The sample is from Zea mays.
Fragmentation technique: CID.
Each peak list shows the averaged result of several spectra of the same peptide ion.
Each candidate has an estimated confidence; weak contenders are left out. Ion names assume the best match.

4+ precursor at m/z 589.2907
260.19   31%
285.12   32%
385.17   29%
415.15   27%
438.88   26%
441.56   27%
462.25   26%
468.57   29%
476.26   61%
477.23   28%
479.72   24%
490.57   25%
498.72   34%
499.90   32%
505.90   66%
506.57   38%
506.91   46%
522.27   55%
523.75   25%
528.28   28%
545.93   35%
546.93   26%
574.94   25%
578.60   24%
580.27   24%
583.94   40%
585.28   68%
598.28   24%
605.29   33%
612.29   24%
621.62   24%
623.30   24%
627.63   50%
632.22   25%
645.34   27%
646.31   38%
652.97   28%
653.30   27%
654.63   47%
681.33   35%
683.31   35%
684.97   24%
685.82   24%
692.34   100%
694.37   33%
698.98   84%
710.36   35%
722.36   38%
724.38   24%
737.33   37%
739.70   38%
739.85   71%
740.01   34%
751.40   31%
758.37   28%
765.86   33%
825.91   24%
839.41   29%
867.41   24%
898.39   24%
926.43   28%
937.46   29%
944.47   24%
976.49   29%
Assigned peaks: 260.19 y2 | 285.12 b2 | 476.26 y4 | 505.90 b13^3 | 523.75 b9-NH3^2 | 580.27 b10-NH3^2 | 583.94 b15^3 | 605.29 y5 | 646.31 y11^2 | 652.97 y17^3 | 653.30 y17^3 13C | 692.34 y6 | 698.98 b18^3 | 739.70 y19^3 | 758.37 b13^2 | 839.41 y7 | 926.43 y8 | 944.47 b8-H2O
Call: HFIGLQEHTLHDSFSETDIK
Assignment confidence: probable, 90%
Also possible: none close
Modifications: none
Monoisotopic mass: 2353.1339 Da
Backbone bonds with an ion: 10 of 19
Order taken from the database: G4-T9, L10-D12, T17-D18, I19-K20